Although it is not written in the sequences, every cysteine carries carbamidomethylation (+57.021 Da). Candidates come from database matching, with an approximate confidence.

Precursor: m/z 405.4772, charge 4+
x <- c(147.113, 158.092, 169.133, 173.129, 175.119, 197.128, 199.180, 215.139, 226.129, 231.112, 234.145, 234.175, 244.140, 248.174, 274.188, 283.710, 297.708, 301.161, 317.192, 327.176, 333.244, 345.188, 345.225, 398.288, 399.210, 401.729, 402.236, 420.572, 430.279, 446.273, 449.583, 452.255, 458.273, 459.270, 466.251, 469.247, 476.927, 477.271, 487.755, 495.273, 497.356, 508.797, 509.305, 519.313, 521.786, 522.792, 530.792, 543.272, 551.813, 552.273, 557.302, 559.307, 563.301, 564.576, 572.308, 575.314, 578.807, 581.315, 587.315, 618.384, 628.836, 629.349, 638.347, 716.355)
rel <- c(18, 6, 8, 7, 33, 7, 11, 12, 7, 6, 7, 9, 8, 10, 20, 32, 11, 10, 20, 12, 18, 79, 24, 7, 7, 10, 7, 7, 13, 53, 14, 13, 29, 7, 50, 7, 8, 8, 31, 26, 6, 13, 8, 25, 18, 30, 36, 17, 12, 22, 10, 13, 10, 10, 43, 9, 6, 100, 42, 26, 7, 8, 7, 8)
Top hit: RSTITSREIQ(+0.98)TAVR, probability 99%
Elemental formula: C66H119N23O24
Error: -0.1 ppm
Bonds covered: 11 of 13
Fragment ions:
158.092  y1-17
175.119  y1
197.128  internal-TI-18
215.139  internal-TI
226.129  b2-18
244.140  b2
274.188  y2
317.192  a3
327.176  b3-18
345.188  b3
345.225  y3
401.729  b7^2
430.279  a4
446.273  y4
458.273  b4
466.251  b8^2
521.786  y9-18^2
522.792  b9^2
530.792  y9^2
557.302  y5-18
572.308  y10-18^2
575.314  y5
578.807  b10-17^2
581.315  y10^2
587.315  b10^2
628.836  b11-18^2
629.349  y11-17^2

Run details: Taxon: Homo sapiens. Conditions of this sample: strain: NB4; material: cells; medium: RPMI-1640; method: label-free nanoLC-MS/MS, Q Exactive, Top10 HCD. Protease used: trypsin. Precursors were fragmented using HCD.